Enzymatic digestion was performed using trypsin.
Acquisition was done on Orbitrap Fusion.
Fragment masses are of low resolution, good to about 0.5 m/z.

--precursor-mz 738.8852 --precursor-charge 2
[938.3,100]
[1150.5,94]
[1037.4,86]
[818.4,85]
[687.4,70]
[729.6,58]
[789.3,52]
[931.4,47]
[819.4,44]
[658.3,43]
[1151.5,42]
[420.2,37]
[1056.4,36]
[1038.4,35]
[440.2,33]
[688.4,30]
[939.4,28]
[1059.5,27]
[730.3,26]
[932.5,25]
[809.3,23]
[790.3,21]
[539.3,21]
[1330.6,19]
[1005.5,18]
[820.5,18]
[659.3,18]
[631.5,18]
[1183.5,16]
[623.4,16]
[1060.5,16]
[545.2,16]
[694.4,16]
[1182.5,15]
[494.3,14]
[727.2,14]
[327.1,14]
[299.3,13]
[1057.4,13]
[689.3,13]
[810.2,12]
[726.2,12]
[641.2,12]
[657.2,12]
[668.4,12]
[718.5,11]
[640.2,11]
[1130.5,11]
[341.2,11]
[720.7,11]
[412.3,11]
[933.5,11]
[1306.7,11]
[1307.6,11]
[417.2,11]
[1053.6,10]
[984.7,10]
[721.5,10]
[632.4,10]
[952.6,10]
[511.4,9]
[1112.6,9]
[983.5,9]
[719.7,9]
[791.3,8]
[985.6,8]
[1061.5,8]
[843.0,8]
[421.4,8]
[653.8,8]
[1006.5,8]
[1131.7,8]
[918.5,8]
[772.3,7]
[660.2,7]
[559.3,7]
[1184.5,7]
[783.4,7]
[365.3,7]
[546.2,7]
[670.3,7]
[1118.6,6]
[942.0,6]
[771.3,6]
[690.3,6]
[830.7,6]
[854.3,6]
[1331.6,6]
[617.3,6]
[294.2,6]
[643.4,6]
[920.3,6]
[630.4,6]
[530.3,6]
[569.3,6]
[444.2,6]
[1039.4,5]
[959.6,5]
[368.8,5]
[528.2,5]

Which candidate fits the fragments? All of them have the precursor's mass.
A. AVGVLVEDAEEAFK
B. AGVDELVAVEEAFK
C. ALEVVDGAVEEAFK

Which one? A, AVGVLVEDAEEAFK.

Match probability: 0.99
Peaks accounted for: 294.2 = y2 | 365.3 = y3 | 494.3 = y4 | 623.4 = y5 | 809.3 = y7 | 938.3 = y8 | 1037.4 = y9 | 1150.5 = y10 | 1306.7 = y12 | 653.8 = y12++ | 327.1 = b4 | 440.2 = b5 | 539.3 = b6 | 668.4 = b7 | 783.4 = b8 | 854.3 = b9 | 983.5 = b10 | 1112.6 = b11 | 1183.5 = b12 | 1330.6 = b13 | 920.3 = y8-H2O | 299.3 = a4 | 412.3 = a5 | 511.4 = a6 | 694.4 = y6 or y13-H2O++ | 729.6 = p-H2O++ | 810.2 = y7 13C | 939.4 = y8 13C | 1038.4 = y9 13C | 1151.5 = y10 13C | 1184.5 = b12 13C | 1307.6 = y12 13C | 1331.6 = b13 13C